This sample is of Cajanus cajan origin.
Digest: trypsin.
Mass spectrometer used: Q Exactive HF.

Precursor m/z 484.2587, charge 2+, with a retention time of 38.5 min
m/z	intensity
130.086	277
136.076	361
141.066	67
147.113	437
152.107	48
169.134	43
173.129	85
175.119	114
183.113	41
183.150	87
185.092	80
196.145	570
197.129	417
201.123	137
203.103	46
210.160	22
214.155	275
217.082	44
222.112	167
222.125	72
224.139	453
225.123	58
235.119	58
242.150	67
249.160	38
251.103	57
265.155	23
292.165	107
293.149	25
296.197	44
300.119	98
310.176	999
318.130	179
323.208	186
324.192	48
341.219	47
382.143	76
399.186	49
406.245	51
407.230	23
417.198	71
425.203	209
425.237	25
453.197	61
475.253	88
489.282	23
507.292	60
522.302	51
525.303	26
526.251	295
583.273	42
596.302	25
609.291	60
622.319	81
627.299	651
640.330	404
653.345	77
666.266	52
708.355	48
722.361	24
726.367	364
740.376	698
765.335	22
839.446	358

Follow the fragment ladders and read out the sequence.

The precursor at m/z 484.2587 with charge 2+ has a neutral mass of 966.503 Da.

y series, reading in from the C-terminus, initial value water plus a proton (19.018):
y1 147.113: +128.095 = K
y2 310.176: +163.063 = Y
y3 425.203: +115.027 = D
y4 526.251: +101.048 = T
y5 627.299: +101.048 = T
y6 726.367: +99.068 = V
y7 839.446: +113.079 = L/I
Last y ion to whole peptide (MH+): 128.06 = Q

We read the b series from the N-terminus, starting from a proton (1.007):
b2 242.150: +241.143 = possibly L/I + Q
b3 341.219: +99.069 = V

The matched sequence, QLVTTDYK, has a theoretical mass of 966.502 Da. The steps do not tell L from I, so the letters chosen there are not shown by the ladders.

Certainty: 0.99
Ion assignments: y1-NH3 at 130.086, immonium Y at 136.076, y1 at 147.113, int(VT-CO) at 173.129, int(VT-H2O) at 183.113, int(TT-H2O) at 185.092, int(VT) at 201.123, int(TT) at 203.103, a2 at 214.155, int(TD) at 217.082, b2-H2O at 224.139, b2-NH3 at 225.123, b2 at 242.150, y2-H2O at 292.165, y2-NH3 at 293.149, int(TTD-H2O) at 300.119, y2 at 310.176, int(TTD) at 318.130, b3-H2O at 323.208, b3-NH3 at 324.192, b3 at 341.219, int(VTTD) at 417.198, y3 at 425.203, b4-NH3 at 425.237, parent-H2O²⁺ at 475.253, b5-H2O at 525.303, y4 at 526.251, y5-H2O at 609.291, y5 at 627.299, b6-H2O at 640.330, y6-H2O at 708.355, y6 at 726.367, y7 at 839.446